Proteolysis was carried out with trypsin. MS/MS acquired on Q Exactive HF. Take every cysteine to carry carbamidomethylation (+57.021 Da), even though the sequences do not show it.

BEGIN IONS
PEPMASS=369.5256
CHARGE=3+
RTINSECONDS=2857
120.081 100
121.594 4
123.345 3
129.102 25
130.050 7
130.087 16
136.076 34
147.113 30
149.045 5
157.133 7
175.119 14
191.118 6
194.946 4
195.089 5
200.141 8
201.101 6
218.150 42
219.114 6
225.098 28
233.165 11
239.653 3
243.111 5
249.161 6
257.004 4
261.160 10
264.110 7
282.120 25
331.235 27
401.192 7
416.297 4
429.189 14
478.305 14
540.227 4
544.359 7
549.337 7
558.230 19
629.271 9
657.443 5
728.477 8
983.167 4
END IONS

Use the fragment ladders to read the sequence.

Precursor at m/z 369.5256 and 3+, hence neutral mass 1105.555 Da.

y series, C-terminal end first, starting from the mass of water plus a proton (19.018):
y1 147.113: +128.095 = K
y2 218.150: +71.037 = A
y3 331.235: +113.085 = L/I
y4 478.305: +147.070 = F
y5 549.337: +71.032 = A
From the last y ion to the whole peptide (MH+): 557.23 = residues not identified by this step

The b series is read from the N-terminus and starts from a proton (1.007):
b2 225.098: +224.091 = a gap (could be H + S, in either order)
b3 282.120: +57.022 = G
b4 429.189: +147.069 = F
b5 558.230: +129.041 = E
b6 629.271: +71.041 = A

These singly charged ions give only part of the sequence: {224.091}GFEAFLAK. L stands for leucine or isoleucine, which have the same mass.

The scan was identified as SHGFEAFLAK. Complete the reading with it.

224.091 = SH (calculated 224.091)
The whole peptide comes to 1105.556 Da, against 1105.555 measured.

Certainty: 99%
Identified fragments: 147.113 -> y1; 218.150 -> y2; 331.235 -> y3; 478.305 -> y4; 239.653 -> y4^2+; 549.337 -> y5; 225.098 -> b2; 282.120 -> b3; 429.189 -> b4; 558.230 -> b5; 629.271 -> b6; 129.102 -> y1-H2O; 130.087 -> y1-NH3; 200.141 -> y2-H2O; 264.110 -> b3-H2O; 540.227 -> b5-H2O; 401.192 -> a4; 191.118 -> int AF-CO; 195.089 -> int HG; 219.114 -> int AF; 233.165 -> int FL-CO; 261.160 -> int FL; 120.081 -> Imm-F